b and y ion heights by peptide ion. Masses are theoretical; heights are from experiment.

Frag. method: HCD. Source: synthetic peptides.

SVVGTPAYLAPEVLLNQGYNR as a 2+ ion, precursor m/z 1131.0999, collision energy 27
175.119	2	y1
187.108	7	b2
286.176	5	b3
289.162	3	y2
343.198	5	b4
444.245	12	b5
452.225	1	y3
509.247	8	y4
541.298	1	b6
603.317	4	y10 2+
612.335	3	b7
637.305	4	y5
651.844	2	y11 2+
687.362	1	y12 2+
751.348	13	y6
775.398	5	b8
825.436	2	y14 2+
864.432	11	y7
888.483	6	b9
909.481	25	y16 2+
959.520	8	b10
960.005	2	y17 2+
977.516	11	y8
988.515	2	y18 2+
1038.050	3	y19 2+
1076.585	5	y9
1185.615	1	b12
1205.627	2	y10
1284.683	2	b13
1302.680	100	y11
1373.717	43	y12
1397.767	1	b14
1486.801	22	y13
1510.852	1	b15
1649.865	10	y14
1720.902	3	y15
1817.954	31	y16
1976.024	1	y18

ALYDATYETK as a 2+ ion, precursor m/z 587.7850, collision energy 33
147.113	38	y1
185.128	47	b2
248.160	36	y2
377.203	27	y3
540.266	39	y4
641.314	34	y5
712.351	70	y6
827.378	97	y7
990.441	100	y8

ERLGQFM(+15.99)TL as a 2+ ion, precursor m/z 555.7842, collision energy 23
132.102	15	y1
233.150	95	y2
286.151	23	b2
292.661	1	b5 2+
366.195	6	b6 2+
380.185	19	y3
399.235	8	b3
439.713	46	b7 2+
456.257	5	b4
490.237	64	b8 2+
527.253	17	y4
584.315	41	b5
655.312	2	y5
712.333	3	y6
731.383	43	b6
825.417	18	y7
878.419	100	b7
979.467	22	b8
981.519	1	y8

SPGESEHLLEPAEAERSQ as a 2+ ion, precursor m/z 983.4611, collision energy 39
147.076	3	y1
185.092	10	b2
234.108	6	y2
242.114	13	b3
371.156	18	b4
390.210	17	y3
458.188	3	b5
519.252	4	y4
587.231	6	b6
590.289	25	y5
690.349	1	y12 2+
719.332	5	y6
724.290	17	b7
790.369	5	y7
837.374	13	b8
887.422	100	y8
939.945	1	y17 2+
950.458	4	b9
1016.464	25	y9
1079.500	4	b10
1129.548	44	y10
1242.632	27	y11
1379.691	13	y12
1508.734	4	y13
1595.766	3	y14
1724.809	1	y15
1781.830	3	y16

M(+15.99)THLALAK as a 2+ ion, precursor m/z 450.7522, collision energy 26
147.113	100	y1
218.150	64	y2
249.090	35	b2
285.639	4	b5 2+
326.711	80	y6 2+
331.234	17	y3
342.181	2	b6 2+
377.235	15	y7 2+
386.149	23	b3
402.271	42	y4
499.233	25	b4
515.355	47	y5
570.270	50	b5
652.414	87	y6
683.354	52	b6
753.462	20	y7
754.392	45	b7

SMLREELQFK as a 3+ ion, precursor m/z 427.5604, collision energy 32
147.113	21	y1
219.080	7	b2
294.181	22	y2
422.240	3	y3
475.259	8	y7 2+
488.265	1	b4
531.801	100	y8 2+
535.324	4	y4
597.321	25	y9 2+
664.366	1	y5
746.350	3	b6
793.409	4	y6

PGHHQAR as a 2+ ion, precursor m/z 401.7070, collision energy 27
155.081	6	b2
175.119	16	y1
246.156	7	y2
256.140	11	y4 2+
292.140	26	b3
324.670	100	y5 2+
353.181	45	y6 2+
374.215	33	y3
429.199	6	b4
511.274	92	y4
648.332	14	y5
705.354	23	y6

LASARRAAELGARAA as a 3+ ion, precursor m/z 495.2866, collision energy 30
161.092	25	y2
185.128	100	b2
272.160	13	b3
328.204	30	b6 2+
399.241	17	b8 2+
445.252	53	y5
463.762	76	b9 2+
493.281	19	y10 2+
548.815	20	b11 2+
558.336	64	y6
584.333	31	b12 2+
758.416	25	y8
829.453	16	y9

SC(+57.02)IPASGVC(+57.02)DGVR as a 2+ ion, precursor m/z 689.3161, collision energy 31
175.119	10	y1
248.070	54	b2
331.209	8	y3
361.154	7	b3
425.198	4	y8 2+
509.243	33	y10 2+
565.785	5	y11 2+
606.266	5	y5
705.335	3	y6
762.356	8	y7
849.388	13	y8
920.425	8	y9
1017.478	100	y10
1130.562	6	y11

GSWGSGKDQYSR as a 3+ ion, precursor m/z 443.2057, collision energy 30
145.061	9	b2
175.119	5	y1
262.151	11	y2
331.140	1	b3
398.701	7	y6 2+
425.214	18	y3
427.212	21	y7 2+
470.728	27	y8 2+
499.239	100	y9 2+
553.273	18	y4
592.278	15	y10 2+
668.300	40	y5
796.395	3	y6
853.416	6	y7
940.448	2	y8
997.470	3	y9

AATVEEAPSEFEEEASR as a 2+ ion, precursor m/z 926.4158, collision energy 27
175.119	3	y1
244.129	8	b3
343.198	5	b4
590.759	3	y10 2+
591.273	4	y5
601.283	8	b6
626.278	4	y11 2+
672.320	10	b7
867.384	5	y7
1180.512	100	y10
1251.549	29	y11
1380.591	17	y12
1509.634	16	y13
1608.702	4	y14

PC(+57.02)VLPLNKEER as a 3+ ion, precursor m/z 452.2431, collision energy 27
175.119	13	y1
258.091	34	b2
281.153	11	y4 2+
304.162	28	y2
338.175	16	y5 2+
357.159	29	b3
394.717	2	y6 2+
433.204	40	y3
443.243	100	y7 2+
470.243	85	b4
499.785	33	y8 2+
526.284	4	b9 2+
549.319	36	y9 2+
561.299	49	y4
567.296	24	b5
590.805	1	b10 2+
629.335	71	y10 2+
675.342	56	y5
680.380	12	b6
788.426	10	y6
794.423	3	b7
885.479	48	y7
998.563	9	y8

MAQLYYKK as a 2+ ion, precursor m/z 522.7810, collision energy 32
147.113	51	y1
203.085	72	b2
275.208	51	y2
301.171	3	y4 2+
331.143	75	b3
357.713	1	y5 2+
421.742	18	y6 2+
438.271	55	y3
444.228	15	b4
457.261	47	y7 2+
601.334	83	y4
607.291	7	b5
714.419	98	y5
770.354	3	b6
842.477	73	y6
913.514	100	y7